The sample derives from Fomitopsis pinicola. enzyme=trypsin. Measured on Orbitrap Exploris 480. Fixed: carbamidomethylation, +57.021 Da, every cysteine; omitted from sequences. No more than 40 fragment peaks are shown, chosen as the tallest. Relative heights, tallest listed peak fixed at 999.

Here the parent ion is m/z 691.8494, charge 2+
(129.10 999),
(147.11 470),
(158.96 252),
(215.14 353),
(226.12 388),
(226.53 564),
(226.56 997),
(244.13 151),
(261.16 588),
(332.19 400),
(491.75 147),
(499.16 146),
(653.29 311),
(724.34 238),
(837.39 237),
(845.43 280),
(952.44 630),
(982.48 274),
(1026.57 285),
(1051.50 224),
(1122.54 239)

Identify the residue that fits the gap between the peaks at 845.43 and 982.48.
A gap of 137.05 fits histidine (H), residue mass 137.06.

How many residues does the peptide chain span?
13 amino acid residues.

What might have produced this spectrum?
LTADHDALDVANK (99%)

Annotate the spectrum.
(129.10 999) y1-H2O,
(147.11 470) y1,
(158.96 252) ?,
(215.14 353) b2,
(226.12 388) ?,
(226.53 564) ?,
(226.56 997) ?,
(244.13 151) y2-NH3,
(261.16 588) y2,
(332.19 400) y3,
(491.75 147) y9++,
(499.16 146) ?,
(653.29 311) b6,
(724.34 238) b7,
(837.39 237) ?,
(845.43 280) y8,
(952.44 630) b9,
(982.48 274) y9,
(1026.57 285) ?,
(1051.50 224) b10,
(1122.54 239) b11

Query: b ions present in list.
b2, b6, b7, b9, b10 and b11.

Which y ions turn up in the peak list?
y1, y2, y3, y8 and y9.

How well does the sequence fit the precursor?
Computed m/z 691.8492, giving +0.4 ppm error.

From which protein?
Large ribosomal subunit protein uL23 N-terminal domain-containing protein (DAEQUDRAFT_729503, A0A165NKV0, Daedalea quercina), residues 141 to 153; number of other genes with the same peptide: 1.